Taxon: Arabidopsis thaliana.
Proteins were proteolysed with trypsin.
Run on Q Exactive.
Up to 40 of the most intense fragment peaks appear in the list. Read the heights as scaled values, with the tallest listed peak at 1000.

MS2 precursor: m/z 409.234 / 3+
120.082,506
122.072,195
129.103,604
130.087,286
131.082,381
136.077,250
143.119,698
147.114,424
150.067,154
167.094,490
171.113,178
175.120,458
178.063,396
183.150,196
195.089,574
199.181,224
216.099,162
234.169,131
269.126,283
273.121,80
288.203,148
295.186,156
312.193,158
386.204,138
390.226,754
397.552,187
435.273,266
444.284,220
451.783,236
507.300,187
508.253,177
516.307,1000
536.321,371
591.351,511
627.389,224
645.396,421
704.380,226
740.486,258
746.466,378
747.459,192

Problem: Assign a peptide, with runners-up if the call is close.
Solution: GHERPLTFLR (near certain)

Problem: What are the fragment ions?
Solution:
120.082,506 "imm. F"
122.072,195 "n/a"
129.103,604 "n/a"
130.087,286 "n/a"
131.082,381 "n/a"
136.077,250 "n/a"
143.119,698 "n/a"
147.114,424 "n/a"
150.067,154 "n/a"
167.094,490 "a2"
171.113,178 "n/a"
175.120,458 "y1"
178.063,396 "n/a"
183.150,196 "n/a"
195.089,574 "b2"
199.181,224 "n/a"
216.099,162 "n/a"
234.169,131 "n/a"
269.126,283 "n/a"
273.121,80 "n/a"
288.203,148 "y2"
295.186,156 "n/a"
312.193,158 "int. PLT"
386.204,138 "n/a"
390.226,754 "y9^3"
397.552,187 "n/a"
435.273,266 "y3"
444.284,220 "n/a"
451.783,236 "y7^2"
507.300,187 "y8-H2O^2"
508.253,177 "n/a"
516.307,1000 "y8^2"
536.321,371 "y4"
591.351,511 "n/a"
627.389,224 "n/a"
645.396,421 "n/a"
704.380,226 "n/a"
740.486,258 "n/a"
746.466,378 "y6"
747.459,192 "n/a"